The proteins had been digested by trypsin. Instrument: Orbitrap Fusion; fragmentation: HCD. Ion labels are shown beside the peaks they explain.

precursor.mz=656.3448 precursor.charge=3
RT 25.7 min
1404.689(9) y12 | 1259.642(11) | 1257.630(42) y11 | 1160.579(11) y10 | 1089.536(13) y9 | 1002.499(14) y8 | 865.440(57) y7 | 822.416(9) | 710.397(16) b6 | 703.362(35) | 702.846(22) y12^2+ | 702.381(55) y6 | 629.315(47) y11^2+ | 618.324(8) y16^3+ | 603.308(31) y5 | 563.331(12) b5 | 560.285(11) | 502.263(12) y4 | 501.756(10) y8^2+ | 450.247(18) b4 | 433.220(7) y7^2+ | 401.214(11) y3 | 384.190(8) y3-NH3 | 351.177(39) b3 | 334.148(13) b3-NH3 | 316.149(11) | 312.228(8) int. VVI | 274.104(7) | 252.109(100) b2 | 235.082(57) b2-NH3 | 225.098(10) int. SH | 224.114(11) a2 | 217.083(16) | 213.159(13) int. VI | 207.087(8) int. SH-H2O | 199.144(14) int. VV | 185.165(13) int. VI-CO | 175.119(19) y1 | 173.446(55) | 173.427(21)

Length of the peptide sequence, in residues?
17 residues long.

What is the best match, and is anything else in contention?
NHVVIFPASHYVTTPER
Conf.: near certain
Runners-up: none found